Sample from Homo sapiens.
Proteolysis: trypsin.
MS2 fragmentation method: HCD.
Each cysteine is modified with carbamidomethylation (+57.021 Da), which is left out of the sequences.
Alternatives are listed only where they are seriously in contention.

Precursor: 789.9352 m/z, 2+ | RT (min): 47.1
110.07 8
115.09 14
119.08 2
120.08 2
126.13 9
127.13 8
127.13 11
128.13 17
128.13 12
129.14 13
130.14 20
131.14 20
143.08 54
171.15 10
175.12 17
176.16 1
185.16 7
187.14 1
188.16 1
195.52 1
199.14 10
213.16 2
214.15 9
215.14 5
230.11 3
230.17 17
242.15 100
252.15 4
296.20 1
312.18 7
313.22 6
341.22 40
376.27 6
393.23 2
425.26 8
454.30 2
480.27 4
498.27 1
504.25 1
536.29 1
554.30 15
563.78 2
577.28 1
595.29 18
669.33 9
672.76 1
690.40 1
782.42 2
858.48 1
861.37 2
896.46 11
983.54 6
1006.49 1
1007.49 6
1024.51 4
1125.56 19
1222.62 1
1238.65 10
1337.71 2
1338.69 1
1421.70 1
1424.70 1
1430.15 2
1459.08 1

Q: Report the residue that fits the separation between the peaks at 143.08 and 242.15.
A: A residue mass of 99.07, that of valine (V), matches the observed gap of 99.07.

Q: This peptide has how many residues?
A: Its length is 13 residues.

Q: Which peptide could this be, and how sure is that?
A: [+43.0058]-VVVITQNIDELHR
Match probability: 99%

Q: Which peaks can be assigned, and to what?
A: {"242.15": "b2", "143.08": "b1", "341.22": "b3", "1125.56": "y9", "175.12": "y1", "554.30": "y4", "115.09": "a1", "896.46": "y7", "199.14": "int VV", "171.15": "int VV-CO", "1238.65": "y10", "214.15": "a2", "669.33": "y5", "110.07": "Imm-H", "425.26": "y3", "185.16": "int VI-CO", "312.18": "y2", "1007.49": "y8-NH3", "313.22": "a3", "215.14": "int IT", "1024.51": "y8", "230.11": "int TQ", "454.30": "b4", "782.42": "y6", "1337.71": "y11", "213.16": "int VI", "536.29": "y4-H2O", "187.14": "int IT-CO", "504.25": "y8-NH3++"}

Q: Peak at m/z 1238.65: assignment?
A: That's y10 at m/z 1238.65, in other words the last 10 residues (ITQNIDELHR), charge 1+.

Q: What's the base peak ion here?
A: m/z 242.15 = b2; the first 2 residues (VV), charge 1+.

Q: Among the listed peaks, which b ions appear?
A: b1, b2, b3 and b4.